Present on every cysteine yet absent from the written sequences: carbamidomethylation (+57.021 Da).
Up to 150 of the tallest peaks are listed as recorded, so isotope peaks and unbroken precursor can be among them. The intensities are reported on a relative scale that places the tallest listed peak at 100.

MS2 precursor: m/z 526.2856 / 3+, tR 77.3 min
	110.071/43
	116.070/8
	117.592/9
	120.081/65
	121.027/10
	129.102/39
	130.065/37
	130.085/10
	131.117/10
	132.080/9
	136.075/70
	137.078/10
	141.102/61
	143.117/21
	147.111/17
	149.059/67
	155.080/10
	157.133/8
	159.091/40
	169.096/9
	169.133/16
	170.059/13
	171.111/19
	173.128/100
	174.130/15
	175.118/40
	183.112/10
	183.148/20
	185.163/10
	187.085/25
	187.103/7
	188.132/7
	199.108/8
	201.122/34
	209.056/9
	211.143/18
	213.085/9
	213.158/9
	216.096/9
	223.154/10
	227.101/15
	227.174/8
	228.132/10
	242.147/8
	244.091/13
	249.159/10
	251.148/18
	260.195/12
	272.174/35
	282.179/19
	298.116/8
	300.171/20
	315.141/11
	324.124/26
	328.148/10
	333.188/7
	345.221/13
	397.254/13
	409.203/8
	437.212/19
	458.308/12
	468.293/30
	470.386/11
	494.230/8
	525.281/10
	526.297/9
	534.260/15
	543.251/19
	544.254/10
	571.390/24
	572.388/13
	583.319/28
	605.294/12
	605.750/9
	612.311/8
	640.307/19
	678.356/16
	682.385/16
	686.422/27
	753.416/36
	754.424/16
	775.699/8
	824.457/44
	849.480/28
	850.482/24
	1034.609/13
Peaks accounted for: [(110.071, "imm. H"), (129.102, "y1-18"), (130.085, "y1-17"), (147.111, "y1"), (159.091, "imm. W"), (242.147, "internal AAV"), (260.195, "y2"), (272.174, "a2"), (282.179, "internal PLA"), (300.171, "b2"), (333.188, "y6-17^2"), (397.254, "y3"), (437.212, "internal DAHL"), (468.293, "y4"), (543.251, "b4"), (544.254, "b4+i"), (583.319, "y5"), (612.311, "a5"), (640.307, "b5"), (682.385, "y6"), (753.416, "y7"), (754.424, "y7+i"), (824.457, "y8"), (1034.609, "y10")]
Plausible peptides:
  LWQDPLAAVDAHLK - 99%
Mods: none
Molecular formula: C73H113N19O20
Error: -3.8 ppm
Cleavages seen: 11 of 13
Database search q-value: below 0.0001
Taxon: Nitrospira moscoviensis
Measured neutral mass: 1575.835 Da
Stretches of unproven order: L1-W2, Q3-D4

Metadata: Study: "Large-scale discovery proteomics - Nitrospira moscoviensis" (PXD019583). In terms of species, the sample is from Nitrospira moscoviensis. Sample details: run type: fraction series; strain: M-1; genome: NZ_CP011801.1; material: cells; medium: NOB mineral salts medium with nitrite; setting: membrane bioreactor, steady state; extract: soluble protein fraction, high pH reversed-phase fractionated; fraction: high pH fraction 6. The proteins had been digested by trypsin. The peptides were measured on Q Exactive.